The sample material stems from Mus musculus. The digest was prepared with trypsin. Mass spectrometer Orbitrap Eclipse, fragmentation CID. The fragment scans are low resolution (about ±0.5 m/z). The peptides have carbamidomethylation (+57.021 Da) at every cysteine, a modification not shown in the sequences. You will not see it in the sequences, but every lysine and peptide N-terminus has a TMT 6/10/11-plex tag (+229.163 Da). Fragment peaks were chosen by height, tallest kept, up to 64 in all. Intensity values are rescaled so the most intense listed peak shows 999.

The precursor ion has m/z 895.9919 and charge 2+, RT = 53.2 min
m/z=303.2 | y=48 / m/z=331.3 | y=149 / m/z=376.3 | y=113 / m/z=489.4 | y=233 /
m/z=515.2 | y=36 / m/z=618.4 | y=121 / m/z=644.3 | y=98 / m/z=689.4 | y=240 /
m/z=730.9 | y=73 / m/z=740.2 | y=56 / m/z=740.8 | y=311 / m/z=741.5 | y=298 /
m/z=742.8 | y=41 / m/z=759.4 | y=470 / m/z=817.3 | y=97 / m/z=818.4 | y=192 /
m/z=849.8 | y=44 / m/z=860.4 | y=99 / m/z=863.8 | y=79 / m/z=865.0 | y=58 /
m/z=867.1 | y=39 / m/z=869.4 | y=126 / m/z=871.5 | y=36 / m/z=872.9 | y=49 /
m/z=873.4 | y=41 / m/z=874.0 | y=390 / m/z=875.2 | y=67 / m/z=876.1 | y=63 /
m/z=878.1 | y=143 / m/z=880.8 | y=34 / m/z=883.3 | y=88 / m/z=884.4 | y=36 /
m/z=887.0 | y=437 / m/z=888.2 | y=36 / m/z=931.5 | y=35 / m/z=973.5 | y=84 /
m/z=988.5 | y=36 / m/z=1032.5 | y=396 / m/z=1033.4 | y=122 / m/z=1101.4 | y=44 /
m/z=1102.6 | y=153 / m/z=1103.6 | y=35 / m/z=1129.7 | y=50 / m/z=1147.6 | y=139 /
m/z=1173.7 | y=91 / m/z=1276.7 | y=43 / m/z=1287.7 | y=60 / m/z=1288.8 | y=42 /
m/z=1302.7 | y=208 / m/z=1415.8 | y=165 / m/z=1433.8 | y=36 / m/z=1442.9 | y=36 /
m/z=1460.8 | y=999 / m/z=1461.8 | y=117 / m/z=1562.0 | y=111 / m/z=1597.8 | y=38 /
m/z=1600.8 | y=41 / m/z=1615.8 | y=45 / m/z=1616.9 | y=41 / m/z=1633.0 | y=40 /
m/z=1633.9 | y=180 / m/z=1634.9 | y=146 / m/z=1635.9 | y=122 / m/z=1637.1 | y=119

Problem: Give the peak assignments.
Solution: 376.3: y1 +K; 489.4: y2 +L; 618.4: y3 +E; 689.4: y4 +A; 818.4: y5 +E; 931.5: y6 +I; 1032.5: y7 +T; 1147.6: y8 +D; 1276.7: y9 +E; 1460.8: y11 +PS; 730.9: y11++; 331.3: b1 +T; 515.2: b3 +PS; 644.3: b4 +E; 759.4: b5 +D; 860.4: b6 +T; 973.5: b7 +I; 1102.6: b8 +E; 1173.7: b9 +A; 1302.7: b10 +E; 1415.8: b11 +L; 1129.7: y8-H2O; 1442.9: y11-H2O; 303.2: a1; 887.0: p-H2O++; 1033.4: y7 isotope; 1103.6: b8 isotope; 1461.8: y11 isotope

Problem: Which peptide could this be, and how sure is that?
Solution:
1. TPSEDTIEAELK | 99%